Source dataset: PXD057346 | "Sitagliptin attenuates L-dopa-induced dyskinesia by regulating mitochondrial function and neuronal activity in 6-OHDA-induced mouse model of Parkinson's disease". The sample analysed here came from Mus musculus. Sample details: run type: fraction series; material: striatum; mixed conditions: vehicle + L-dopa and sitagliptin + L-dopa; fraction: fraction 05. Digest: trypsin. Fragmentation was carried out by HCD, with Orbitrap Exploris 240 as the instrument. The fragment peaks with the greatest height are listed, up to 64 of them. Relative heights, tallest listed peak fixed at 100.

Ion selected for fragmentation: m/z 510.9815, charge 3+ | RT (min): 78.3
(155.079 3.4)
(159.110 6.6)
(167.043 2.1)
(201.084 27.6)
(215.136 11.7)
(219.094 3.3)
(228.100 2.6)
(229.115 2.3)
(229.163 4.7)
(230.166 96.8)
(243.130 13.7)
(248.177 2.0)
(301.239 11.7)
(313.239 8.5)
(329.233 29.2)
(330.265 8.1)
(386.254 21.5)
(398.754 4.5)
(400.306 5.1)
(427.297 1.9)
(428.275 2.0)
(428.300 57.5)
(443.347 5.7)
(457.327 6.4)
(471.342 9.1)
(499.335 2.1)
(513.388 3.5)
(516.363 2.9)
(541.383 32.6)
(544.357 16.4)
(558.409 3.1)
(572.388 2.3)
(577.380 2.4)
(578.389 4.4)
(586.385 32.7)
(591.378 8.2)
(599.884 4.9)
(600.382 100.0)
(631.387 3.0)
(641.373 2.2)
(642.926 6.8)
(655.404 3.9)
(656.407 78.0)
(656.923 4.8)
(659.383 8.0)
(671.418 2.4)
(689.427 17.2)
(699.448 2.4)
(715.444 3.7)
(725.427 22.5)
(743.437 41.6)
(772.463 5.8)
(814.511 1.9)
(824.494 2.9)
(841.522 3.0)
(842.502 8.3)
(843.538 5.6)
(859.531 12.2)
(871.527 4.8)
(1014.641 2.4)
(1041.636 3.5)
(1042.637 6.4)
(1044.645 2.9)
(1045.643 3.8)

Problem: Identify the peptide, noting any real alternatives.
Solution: (+229.16)-VVLDSVK(+229.16)LEA
Certainty: high
Close rivals: none in contention

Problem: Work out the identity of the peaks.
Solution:
mz,ion
600.38,b7 2+
230.17,intact tag
656.41,b4
428.30,b2
743.44,b5
541.38,b3
329.23,b1
201.08,y2-H2O
725.43,b5-H2O
689.43,y4
544.36,SVK(+229.16) internal
243.13,LE internal
215.14,LE-CO internal
301.24,a1
471.34,K(+229.16)L internal
842.50,b6
591.38,b7-H2O 2+
659.38,DSVK(+229.16) internal
457.33,VK(+229.16) internal
443.35,K(+229.16)L-CO internal
400.31,a2
656.92,b8 2+
715.44,a5
513.39,a3
219.09,y2
824.49,b6-H2O
671.42,y4-H2O
699.45,VK(+229.16)LE internal
229.12,LD internal
814.51,a6

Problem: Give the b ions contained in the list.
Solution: b1, b2, b3, b4, b5, b6, b7 and b8.

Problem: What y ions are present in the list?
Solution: y2 and y4.

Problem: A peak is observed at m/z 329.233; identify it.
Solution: You are looking at b1 at m/z 329.233, which corresponds to the first residue (V), charge 1+.

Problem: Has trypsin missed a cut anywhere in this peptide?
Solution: 1, after K7.